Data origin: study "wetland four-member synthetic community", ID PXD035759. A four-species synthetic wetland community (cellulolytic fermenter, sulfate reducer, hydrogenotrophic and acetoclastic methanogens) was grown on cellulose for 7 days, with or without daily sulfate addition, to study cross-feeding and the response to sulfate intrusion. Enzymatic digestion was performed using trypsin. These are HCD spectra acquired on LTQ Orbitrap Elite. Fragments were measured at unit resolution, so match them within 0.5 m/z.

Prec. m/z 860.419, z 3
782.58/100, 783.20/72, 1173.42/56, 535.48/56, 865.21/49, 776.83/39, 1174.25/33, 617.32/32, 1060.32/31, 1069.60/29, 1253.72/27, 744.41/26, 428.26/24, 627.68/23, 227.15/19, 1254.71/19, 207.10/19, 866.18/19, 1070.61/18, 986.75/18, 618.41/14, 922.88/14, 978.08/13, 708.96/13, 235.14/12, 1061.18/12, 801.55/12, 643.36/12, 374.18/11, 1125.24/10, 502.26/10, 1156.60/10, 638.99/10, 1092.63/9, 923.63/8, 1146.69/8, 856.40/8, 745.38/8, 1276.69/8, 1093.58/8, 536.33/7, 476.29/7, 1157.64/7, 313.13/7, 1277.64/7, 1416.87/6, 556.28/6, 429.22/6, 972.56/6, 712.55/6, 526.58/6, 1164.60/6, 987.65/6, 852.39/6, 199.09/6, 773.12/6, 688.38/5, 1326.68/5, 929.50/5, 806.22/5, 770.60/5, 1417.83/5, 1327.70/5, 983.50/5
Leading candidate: YAPEFQDPSKYPSPLDTSQPVGR
Confidence in the match: 0.99
Calculated monoisotopic mass: 2578.2340 Da
Matched intensity: 60%
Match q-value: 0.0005
Species: Ruminiclostridium cellulolyticum
Observed mass: 2578.235 Da
Termini: one end was not made by the enzyme
Residues the ladder does not order: P3-E4, P8-S9, L15-D16, V21-R23
What each peak is: 207.10: a2 | 235.14: b2 | 428.26: y4 | 429.22: y4 13C | 535.48: y10^2+ | 556.28: y5 | 627.68: y12^2+ | 643.36: y6 | 708.96: y13^2+ | 712.55: b12^2+ | 744.41: y7 | 745.38: y7 13C | 773.12: y14^2+ | 782.58: y21^3+ | 806.22: y22^3+ | 865.21: y16^2+ | 922.88: y17^2+ | 972.56: y9 | 986.75: y18^2+ | 1060.32: y19^2+ | 1069.60: y10 | 1070.61: y10 13C | 1125.24: b20^2+ | 1156.60: y11 | 1157.64: y11 13C | 1173.42: y21^2+ | 1253.72: y12 | 1254.71: y12 13C | 1326.68: b11 | 1327.70: b11 13C | 1416.87: y13 | 1417.83: y13 13C